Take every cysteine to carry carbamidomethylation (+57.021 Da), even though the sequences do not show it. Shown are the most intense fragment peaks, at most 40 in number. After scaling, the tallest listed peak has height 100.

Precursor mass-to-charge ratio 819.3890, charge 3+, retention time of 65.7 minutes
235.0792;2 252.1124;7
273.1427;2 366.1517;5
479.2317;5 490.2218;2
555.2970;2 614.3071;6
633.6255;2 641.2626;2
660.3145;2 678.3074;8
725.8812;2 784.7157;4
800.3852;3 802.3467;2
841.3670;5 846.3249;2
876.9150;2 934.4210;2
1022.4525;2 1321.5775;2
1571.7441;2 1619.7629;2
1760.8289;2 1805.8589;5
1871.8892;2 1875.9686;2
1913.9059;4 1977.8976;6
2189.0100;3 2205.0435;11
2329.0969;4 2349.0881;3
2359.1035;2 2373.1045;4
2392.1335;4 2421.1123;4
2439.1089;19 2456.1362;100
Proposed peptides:
1) NHNLGDSVNALTLEHYPGM(ox)TEK	90%
Modifications: oxidation on M19; Monoisotopic mass: 2455.1438 Da; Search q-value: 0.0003; From protein: Molybdopterin synthase catalytic subunit (moaE, P30749); Position in protein: 40-61; Species: Escherichia coli; Precursor neutral mass: 2455.145 Da
Fragment matches:
mz,ion
678.3074,y6
841.3670,y7
1321.5775,y11
1619.7629,y14
1805.8589,y16
1977.8976,y18
2205.0435,y20
252.1124,b2
366.1517,b3
479.2317,b4
1022.4525,b10
614.3071,y6-CH4SO
1913.9059,y18-CH4SO
235.0792,b2-NH3
1760.8289,b16-H2O
2456.1362,precursor

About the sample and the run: This sample is of Escherichia coli origin. Conditions of this sample: run type: fraction series; extract: tryptic digest, SCX StageTip fractionation; fraction: SCX fraction 1. Protease used: trypsin. The data come from timsTOF Pro.